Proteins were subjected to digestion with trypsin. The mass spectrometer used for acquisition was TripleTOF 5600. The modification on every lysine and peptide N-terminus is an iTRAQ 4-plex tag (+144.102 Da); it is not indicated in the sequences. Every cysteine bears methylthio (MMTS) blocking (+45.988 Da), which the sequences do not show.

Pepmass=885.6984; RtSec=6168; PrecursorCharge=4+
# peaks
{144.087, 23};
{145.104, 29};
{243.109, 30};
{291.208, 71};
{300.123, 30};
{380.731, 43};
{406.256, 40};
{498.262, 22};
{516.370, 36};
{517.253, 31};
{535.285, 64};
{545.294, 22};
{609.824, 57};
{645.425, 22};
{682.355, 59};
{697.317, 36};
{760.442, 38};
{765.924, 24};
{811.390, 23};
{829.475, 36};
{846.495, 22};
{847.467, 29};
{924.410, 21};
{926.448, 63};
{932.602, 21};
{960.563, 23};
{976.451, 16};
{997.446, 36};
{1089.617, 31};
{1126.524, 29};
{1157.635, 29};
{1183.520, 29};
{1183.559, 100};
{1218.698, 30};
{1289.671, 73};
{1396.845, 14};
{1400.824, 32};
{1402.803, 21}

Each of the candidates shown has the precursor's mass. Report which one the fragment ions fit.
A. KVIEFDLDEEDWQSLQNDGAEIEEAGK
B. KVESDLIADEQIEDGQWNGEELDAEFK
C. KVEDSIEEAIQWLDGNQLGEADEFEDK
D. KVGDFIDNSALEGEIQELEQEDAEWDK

C = KVEDSIEEAIQWLDGNQLGEADEFEDK. Counting the matched b and y ions gives 1 for A, 5 for B, 17 for C and 1 for D.

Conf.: high, 99%
Fragment assignments: internal NQ at 243.109, b4 2+ at 380.731, b2 at 516.370, y3 at 535.285, b7 2+ at 545.294, b8 2+ at 609.824, b3 at 645.425, y4 at 682.355, b4 at 760.442, b11 2+ at 765.924, y5 at 811.390, b5-H2O at 829.475, b5 at 847.467, b6 at 960.563, y7 at 997.446, b7 at 1089.617, y8 at 1126.524, y9 at 1183.520, b9 at 1289.671